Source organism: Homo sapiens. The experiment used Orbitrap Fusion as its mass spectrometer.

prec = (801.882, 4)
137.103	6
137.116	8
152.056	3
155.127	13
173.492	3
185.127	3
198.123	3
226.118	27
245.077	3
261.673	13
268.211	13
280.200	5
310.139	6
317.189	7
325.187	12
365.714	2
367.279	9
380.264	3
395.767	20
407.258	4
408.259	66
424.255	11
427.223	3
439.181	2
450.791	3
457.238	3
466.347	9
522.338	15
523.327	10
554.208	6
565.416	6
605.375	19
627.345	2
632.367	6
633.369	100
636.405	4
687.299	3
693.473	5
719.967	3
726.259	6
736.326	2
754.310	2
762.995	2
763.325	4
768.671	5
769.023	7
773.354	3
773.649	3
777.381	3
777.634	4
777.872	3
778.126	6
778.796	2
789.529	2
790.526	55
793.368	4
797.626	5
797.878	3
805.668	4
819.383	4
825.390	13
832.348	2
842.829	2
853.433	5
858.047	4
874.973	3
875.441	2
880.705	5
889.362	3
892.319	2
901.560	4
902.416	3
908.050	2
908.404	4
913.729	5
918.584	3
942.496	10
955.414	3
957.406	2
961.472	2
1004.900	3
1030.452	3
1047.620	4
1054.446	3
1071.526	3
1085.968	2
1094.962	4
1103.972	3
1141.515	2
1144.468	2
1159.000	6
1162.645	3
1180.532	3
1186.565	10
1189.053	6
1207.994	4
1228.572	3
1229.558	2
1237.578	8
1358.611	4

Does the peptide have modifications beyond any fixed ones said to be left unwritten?
Yes. Modification(s): a heavy SILAC label on R1, phosphorylation on S14, a heavy SILAC label on K16 and a heavy SILAC label on K27.

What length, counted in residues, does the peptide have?
It contains 27 residues.

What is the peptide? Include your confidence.
- R(+10)IQPQPPDEDGDHS(ph)DK(+8)EDEQPQVVVLK(+8) 0.99

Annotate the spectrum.
y1 (155.127), y2 (268.211), y3 (367.279), y4 (466.347), y5 (565.416), y6 (693.473), y7 (790.526), y7 2+ (395.767), y8 (918.584), y9 (1047.620), y10 (1162.645), y22 3+ (858.047), b2 (280.200), b3 (408.259), b5 (633.369), b5 2+ (317.189), b6 2+ (365.714), b8 (942.496), b10 (1186.565), b12 (1358.611), b15 2+ (889.362), b16 2+ (957.406), b18 3+ (719.967), b20 2+ (1207.994), b20 3+ (805.668), b22 3+ (880.705), b23 3+ (913.729), y1-H2O (137.116), y8-NH3 (901.560), y21-H3PO4 2+ (1189.053), y22-H3PO4 2+ (1237.578), b18-H3PO4 2+ (1030.452), b20-H3PO4 2+ (1159.000), a3 (380.264), a5 (605.375), precursor-H3PO4 4+ (777.381), precursor-NH3 4+ (797.626), int(QP-CO) (198.123), int(QP) (226.118), int(DE) (245.077), int(PPD) (310.139), int(PQV) (325.187), int(PQVV) (424.255), int(PPDE) (439.181), int(PQVVV) (523.327), int(PPDED) (554.208), int(PQVVVL) (636.405), precursor-H3PO4 4+ M+1 (777.634), precursor-H3PO4 4+ M+2 (777.872), precursor-H3PO4 4+ M+3 (778.126), precursor-NH3 4+ M+1 (797.878)

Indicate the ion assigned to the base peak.
The peak at m/z 633.369 is the ion b5, which here means the first 5 residues (RIQPQ), charge 1+.

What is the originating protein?
Uncharacterized protein KIAA1143 (KIAA1143, Q96AT1), residues 37 to 63.